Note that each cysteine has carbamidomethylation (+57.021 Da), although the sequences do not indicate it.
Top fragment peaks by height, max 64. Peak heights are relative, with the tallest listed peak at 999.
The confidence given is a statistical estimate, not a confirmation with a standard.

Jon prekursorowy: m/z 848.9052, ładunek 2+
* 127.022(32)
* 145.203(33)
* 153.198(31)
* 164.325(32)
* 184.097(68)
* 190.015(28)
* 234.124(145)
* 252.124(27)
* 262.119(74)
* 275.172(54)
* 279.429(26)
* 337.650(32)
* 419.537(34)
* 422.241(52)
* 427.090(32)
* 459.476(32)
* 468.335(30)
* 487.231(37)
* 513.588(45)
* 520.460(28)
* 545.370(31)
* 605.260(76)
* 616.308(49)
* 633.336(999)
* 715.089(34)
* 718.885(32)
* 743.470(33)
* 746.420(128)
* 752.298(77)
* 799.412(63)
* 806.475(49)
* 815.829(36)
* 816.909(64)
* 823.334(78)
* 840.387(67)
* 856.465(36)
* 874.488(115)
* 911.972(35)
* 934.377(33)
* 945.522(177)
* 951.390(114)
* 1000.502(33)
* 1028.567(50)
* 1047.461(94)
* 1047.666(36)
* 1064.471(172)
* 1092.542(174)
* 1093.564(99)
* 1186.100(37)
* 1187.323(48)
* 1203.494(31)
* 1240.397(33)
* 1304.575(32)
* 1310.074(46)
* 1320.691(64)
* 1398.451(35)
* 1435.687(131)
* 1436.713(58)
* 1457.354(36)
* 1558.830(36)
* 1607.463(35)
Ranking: {"NFDK[Succinyl]M[Oxidation]AQIPNFQK": "confident, 99%"}
Modified residues: succinylation on K4 and oxidation on M5 | Elemental formula: C75H113N19O24S | Monoisotopic mass: 1695.7927 Da | Precursor error: +1.9 ppm | Share of listed intensity explained: 65% | Bond coverage: 8 of 12 | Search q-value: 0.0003 | Source protein: Rotenone-insensitive NADH-ubiquinone oxidoreductase, mitochondrial (NDI1, P32340) | Location: 406-418 | Order not fixed by the main ion series: N1-F2, D3-K4, P9-N10, Q12-K13
Assignments:
234.12  a2
262.12  b2
275.17  y2
422.24  y3
487.23  internal PNFQ
605.26  b4
616.31  y5-NH3
633.34  y5
746.42  y6
752.30  b5
816.91  p-CH4SO 2+
823.33  b6
840.39  p-NH3 2+
874.49  y7
934.38  b7-NH3
945.52  y8
951.39  b7
1047.46  b8-NH3
1064.47  b8
1092.54  y9
1435.69  y11

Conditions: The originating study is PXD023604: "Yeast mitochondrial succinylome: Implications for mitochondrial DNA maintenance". Species sampled: Saccharomyces cerevisiae. Conditions of this sample: material: mitochondria (mitoplasts); genotype: wild type; extract: anti-succinyllysine enrichment. Proteins were proteolysed with trypsin. How were the spectra acquired? On LTQ Orbitrap Elite, using HCD.